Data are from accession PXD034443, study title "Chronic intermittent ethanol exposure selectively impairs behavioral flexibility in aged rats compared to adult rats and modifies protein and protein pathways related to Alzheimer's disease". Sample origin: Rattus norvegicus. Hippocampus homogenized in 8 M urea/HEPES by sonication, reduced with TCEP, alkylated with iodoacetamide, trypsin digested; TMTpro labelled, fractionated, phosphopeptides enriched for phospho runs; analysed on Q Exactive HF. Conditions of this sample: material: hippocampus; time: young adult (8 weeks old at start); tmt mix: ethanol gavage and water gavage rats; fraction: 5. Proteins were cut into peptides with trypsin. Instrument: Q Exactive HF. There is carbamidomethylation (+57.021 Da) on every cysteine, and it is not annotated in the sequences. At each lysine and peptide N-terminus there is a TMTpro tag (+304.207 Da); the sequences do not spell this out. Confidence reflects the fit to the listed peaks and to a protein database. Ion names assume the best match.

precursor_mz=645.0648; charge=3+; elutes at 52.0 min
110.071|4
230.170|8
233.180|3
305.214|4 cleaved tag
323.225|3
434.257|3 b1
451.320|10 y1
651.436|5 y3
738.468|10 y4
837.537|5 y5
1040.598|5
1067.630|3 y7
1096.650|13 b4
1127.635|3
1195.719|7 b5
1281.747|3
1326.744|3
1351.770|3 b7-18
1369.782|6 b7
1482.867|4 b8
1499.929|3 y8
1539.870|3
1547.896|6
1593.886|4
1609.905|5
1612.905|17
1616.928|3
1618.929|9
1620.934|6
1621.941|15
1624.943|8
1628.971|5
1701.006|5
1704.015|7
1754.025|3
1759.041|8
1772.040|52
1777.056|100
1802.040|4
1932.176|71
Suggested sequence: EKTEVSSLK
Certainty: confident, 99%
Could also be: none close
PTMs: only the fixed ones
Chemical formula: C67[13C]21H152N14[15N]6O26
Matched intensity: 17%
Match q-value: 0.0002
Protein: Golgin A3 (Golga3, D3ZLD5)
Species: Rattus norvegicus
Measured neutral mass: 1932.173 Da
Residues the ladder does not order: T3-E4